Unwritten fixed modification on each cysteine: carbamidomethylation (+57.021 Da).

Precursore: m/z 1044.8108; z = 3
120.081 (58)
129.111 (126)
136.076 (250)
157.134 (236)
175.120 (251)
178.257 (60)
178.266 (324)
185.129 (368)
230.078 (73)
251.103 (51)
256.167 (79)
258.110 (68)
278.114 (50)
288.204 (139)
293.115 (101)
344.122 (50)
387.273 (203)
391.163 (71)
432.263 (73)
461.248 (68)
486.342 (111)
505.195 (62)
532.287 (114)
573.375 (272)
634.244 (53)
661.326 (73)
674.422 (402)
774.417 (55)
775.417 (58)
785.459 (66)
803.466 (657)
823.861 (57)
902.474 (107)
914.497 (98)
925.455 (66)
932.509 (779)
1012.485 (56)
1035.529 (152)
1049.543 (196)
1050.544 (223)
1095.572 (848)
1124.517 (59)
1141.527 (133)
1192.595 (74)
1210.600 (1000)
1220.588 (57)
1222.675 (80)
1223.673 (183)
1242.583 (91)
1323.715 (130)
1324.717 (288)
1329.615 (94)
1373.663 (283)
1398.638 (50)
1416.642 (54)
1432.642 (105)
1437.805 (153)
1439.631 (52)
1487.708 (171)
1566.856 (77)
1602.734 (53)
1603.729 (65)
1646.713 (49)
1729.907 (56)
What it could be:
1) LAAGFDVNHSETSSNDNYDYEETSVVLR, very strong, 99%
Modified residues: none | Elemental formula: C133H198N36O52 | Calculated monoisotopic mass: 3131.3956 Da | Bond coverage: 21 of 27 | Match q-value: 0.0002 | Observed mass: 3131.411 Da | Order not shown by the fragments: L1-A2, G4-H9
What each peak is: 1210.600 y10 | 1095.572 y9 | 932.509 y8 | 803.466 y7 | 674.422 y6 | 185.129 b2 | 1373.663 y11 | 573.375 y5 | 175.120 y1 | 136.076 imm Y | 157.134 a2 | 387.273 y3 | 1487.708 y12 | 288.204 y2 | 1141.527 b11 | 486.342 y4 | 293.115 internal YE | 914.497 y8-H2O | 1329.615 b13 | 1242.583 b12 | 256.167 b3 | 1192.595 y10-H2O | 230.078 internal ND | 391.163 internal AGFD | 785.459 y7-H2O | 925.455 b9 | 1603.729 y13 13C | 120.081 imm F | 1012.485 b10 | 1416.642 b14 | 1602.734 y13 | 344.122 internal NDN | 1398.638 b14-H2O | 278.114 internal NY

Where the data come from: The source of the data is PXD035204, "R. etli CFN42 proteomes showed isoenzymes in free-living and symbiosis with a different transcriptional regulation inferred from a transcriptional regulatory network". Sample source (organism): Rhizobium etli CFN 42. Proteins were cut into peptides with trypsin. MS2 spectra: HCD, acquired on LTQ.